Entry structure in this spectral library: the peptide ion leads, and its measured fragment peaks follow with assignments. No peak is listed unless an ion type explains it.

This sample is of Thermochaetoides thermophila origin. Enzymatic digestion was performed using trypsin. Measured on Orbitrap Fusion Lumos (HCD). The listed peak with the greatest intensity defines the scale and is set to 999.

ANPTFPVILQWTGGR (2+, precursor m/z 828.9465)
181.097|181 (int. PT-H2O); 186.087|82 (b2); 197.129|33 (int. PV); 199.108|93 (int. PT); 283.140|14 (b3); 288.134|16 (int. WT); 289.162|21 (y3); 310.213|24 (int. PVI);
328.166|117 (int. PTF-H2O); 346.176|32 (int. PTF); 366.177|152 (b4-H2O); 367.161|22 (b4-NH3); 384.188|35 (b4); 390.211|24 (y4); 423.296|11 (int. PVIL); 503.263|12 (a5);
513.245|51 (b5-H2O); 514.231|23 (b5-NH3); 531.256|16 (b5); 542.298|12 (int. PTFPV); 551.354|17 (int. PVILQ); 563.822|56 (y10²⁺); 576.289|54 (y5); 637.357|38 (y11²⁺);
704.348|71 (y6); 736.406|30 (y13²⁺); 736.908|35 (y13²⁺ iso1); 817.431|137 (y7); 930.514|95 (y8); 1029.582|63 (y9); 1109.612|19 (y10-NH3); 1126.635|999 (y10);
1273.703|149 (y11); 1374.746|36 (y12); 1375.751|38 (y12 iso1); 1471.802|46 (y13)
Chance of being right: 99%

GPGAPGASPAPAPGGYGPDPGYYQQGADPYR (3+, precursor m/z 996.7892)
212.103|147 (b3); 213.087|69 (int. PD); 226.118|41 (int. PGA); 255.145|95 (a4); 270.108|91 (int. GPD); 283.140|87 (b4); 313.151|55 (int. PGAS); 318.145|83 (int. YGP);
375.166|58 (int. PGGY); 380.193|43 (b5); 418.208|51 (y3-NH3); 432.188|62 (int. PGGYG); 435.235|999 (y3); 451.230|69 (int. PGAPGA); 481.241|78 (int. PGASPA); 508.252|65 (b7);
550.262|92 (y4); 577.273|50 (b8-H2O); 595.283|66 (b8); 678.320|190 (y6); 707.823|195 (y12²⁺); 708.324|243 (y12²⁺ iso1); 745.363|60 (b10-H2O); 763.373|175 (b10);
789.356|41 (y7-NH3); 806.379|148 (y7); 860.426|32 (b11); 903.467|42 (a12); 913.451|75 (b12-H2O); 917.414|49 (y8-NH3); 931.462|297 (b12); 934.436|156 (y8);
1029.452|73 (y19²⁺); 1029.954|114 (y19²⁺ iso1); 1097.500|311 (y9); 1142.557|59 (b15); 1260.564|62 (y10); 1305.620|69 (b16); 1317.585|88 (y11); 1362.640|54 (b17);
1397.613|33 (y12-NH3); 1414.637|495 (y12); 1415.639|520 (y12 iso1); 1529.666|31 (y13); 1574.720|63 (b19); 1575.724|70 (b19 iso1); 1626.714|63 (y14); 1627.718|83 (y14 iso1);
1683.735|43 (y15); 1684.739|71 (y15 iso1)
Chance of being right: 98%

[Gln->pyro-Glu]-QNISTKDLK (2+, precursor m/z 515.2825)
226.082|85 (b2); 242.186|90 (y2-H2O); 260.196|999 (y2); 311.172|144 (a3); 339.167|120 (b3); 375.223|119 (y3); 402.745|63 (y7²⁺); 426.198|65 (b4);
432.208|64 (int. STKD); 503.317|73 (y4); 506.278|61 (p-H2O²⁺); 604.366|198 (y5); 673.384|65 (y6-H2O); 691.398|522 (y6); 752.360|122 (b7-H2O); 770.367|878 (b7);
804.480|154 (y7); 883.455|67 (b8)
Chance of being right: 99%

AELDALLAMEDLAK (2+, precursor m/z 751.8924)
201.087|470 (b2); 229.118|248 (int. LD); 300.155|436 (int. LDA); 411.188|207 (b4-H2O); 706.344|237 (y6); 777.382|659 (y7); 890.463|999 (y8); 1003.548|467 (y9);
1074.588|301 (y10); 1189.607|358 (y11)
Chance of being right: 99%